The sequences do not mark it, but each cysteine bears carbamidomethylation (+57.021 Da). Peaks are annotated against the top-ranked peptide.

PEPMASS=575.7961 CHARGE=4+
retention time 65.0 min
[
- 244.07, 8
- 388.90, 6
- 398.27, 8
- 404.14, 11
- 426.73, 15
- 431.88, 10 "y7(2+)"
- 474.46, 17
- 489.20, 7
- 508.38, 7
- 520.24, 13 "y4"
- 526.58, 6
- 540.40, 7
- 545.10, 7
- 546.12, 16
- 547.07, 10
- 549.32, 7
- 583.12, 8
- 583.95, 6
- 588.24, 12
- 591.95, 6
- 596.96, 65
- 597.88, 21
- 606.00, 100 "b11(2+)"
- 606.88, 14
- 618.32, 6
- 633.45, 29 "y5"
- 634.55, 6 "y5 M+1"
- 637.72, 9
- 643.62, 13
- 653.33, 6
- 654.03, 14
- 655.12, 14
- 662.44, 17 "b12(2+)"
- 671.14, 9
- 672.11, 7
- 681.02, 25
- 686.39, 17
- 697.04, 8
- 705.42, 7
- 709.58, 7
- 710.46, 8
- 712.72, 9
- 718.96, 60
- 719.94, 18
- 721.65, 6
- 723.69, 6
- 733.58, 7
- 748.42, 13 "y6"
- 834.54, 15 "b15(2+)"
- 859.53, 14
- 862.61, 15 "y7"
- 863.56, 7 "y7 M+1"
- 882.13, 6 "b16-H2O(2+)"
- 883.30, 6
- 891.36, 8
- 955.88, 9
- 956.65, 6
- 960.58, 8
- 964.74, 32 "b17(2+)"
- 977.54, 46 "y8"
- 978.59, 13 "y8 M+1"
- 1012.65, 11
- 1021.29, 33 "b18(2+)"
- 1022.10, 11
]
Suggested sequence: IITHPNFN(+0.98)GNTLDNDIM(+15.99)LIK
Probability: 0.70
Also possible: IITHPN(+0.98)FNGNTLDNDIM(+15.99)LIK [0.15]
Too few site-determining ions to place the modification firmly.
Source protein: Trypsin (P00761)
Residues: 78-97
Measured neutral mass: 2299.155 Da

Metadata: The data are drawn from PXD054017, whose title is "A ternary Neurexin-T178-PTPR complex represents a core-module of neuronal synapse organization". The study covers Mus musculus and Rattus norvegicus. Conditions of this sample: material: brain membrane fraction; treatment: affinity purification with anti-XKR6; method: Orbitrap Elite, CID top10. Digestion was done with trypsin. Fragmentation | CID. Expect fragment mass errors of up to 0.5 m/z.